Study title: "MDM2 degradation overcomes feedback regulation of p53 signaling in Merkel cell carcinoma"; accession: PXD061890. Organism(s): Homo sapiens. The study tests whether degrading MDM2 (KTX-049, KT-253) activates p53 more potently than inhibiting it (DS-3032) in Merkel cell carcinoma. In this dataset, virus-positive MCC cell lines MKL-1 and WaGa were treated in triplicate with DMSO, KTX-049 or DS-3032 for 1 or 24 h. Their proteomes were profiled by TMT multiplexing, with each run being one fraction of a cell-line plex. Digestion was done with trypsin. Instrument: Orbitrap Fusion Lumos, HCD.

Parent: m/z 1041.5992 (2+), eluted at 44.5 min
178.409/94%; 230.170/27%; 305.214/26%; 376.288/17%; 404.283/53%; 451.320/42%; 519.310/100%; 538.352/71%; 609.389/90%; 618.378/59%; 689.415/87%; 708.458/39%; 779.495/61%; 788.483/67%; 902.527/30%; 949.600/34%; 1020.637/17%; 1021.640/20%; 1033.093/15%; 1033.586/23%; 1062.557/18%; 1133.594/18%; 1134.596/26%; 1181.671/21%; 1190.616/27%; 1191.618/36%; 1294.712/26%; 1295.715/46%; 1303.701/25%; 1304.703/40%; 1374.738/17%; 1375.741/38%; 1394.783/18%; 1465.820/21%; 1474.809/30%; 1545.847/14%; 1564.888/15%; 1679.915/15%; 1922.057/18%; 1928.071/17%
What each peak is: 451.320 = y1, 538.352 = y2, 609.389 = y3, 708.458 = y4, 779.495 = y5, 949.600 = y7, 1020.637 = y8, 1294.712 = y10, 404.283 = b1, 519.310 = b2, 618.378 = b3, 689.415 = b4, 788.483 = b5, 902.527 = b6, 1062.557 = b7, 1133.594 = b8, 1190.616 = b9, 1303.701 = b10, 1374.738 = b11, 376.288 = a1, 1033.093 = precursor-NH3++, 305.214 = cleaved tag, 1021.640 = y8 M+1, 1033.586 = precursor-NH3++ M+1, 1191.618 = b9 M+1
Assignment: (+304.21)-VDVAVNC(+57.02)AGIAVASK(+304.21) (almost certain)
Calculated monoisotopic mass: 2081.1800 Da
Explained intensity: 70%
Backbone bonds with an ion: 14 of 14
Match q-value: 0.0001
Protein match: 3-hydroxyacyl-CoA dehydrogenase type-2 (HSD17B10, Q99714)
Protein's organism: Homo sapiens
Precursor neutral mass: 2081.184 Da